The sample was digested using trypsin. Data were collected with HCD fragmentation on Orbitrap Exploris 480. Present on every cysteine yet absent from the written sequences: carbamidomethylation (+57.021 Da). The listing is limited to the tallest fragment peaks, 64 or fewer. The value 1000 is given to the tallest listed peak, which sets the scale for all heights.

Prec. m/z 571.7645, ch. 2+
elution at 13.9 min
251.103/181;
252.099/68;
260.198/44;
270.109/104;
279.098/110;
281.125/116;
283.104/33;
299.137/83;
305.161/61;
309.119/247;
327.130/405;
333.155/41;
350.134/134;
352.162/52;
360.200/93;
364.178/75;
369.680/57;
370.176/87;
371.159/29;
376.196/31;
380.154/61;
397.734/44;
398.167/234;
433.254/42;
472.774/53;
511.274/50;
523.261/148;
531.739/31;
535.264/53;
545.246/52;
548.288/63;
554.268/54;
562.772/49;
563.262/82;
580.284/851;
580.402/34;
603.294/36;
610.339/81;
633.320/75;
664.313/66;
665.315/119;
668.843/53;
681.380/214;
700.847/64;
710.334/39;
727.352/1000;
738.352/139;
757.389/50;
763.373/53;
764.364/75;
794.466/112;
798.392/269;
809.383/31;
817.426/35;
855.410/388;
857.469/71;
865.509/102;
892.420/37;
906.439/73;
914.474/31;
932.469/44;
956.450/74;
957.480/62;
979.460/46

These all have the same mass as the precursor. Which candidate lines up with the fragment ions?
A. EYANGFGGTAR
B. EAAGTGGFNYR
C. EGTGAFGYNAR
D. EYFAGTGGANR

Option C, EGTGAFGYNAR. Match counts for b and y ions: 0 for A, 0 for B, 8 for C and 1 for D.

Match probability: 99%
Ions assigned: 270.109 = b3-H2O+, 327.130 = b4-H2O+, 333.155 = GAFG internal, 360.200 = y3+, 364.178 = y6++, 398.167 = b5-H2O+, 523.261 = y4+, 580.284 = y5+, 710.334 = y6-NH3+, 727.352 = y6+, 798.392 = y7+, 855.410 = y8+, 956.450 = y9+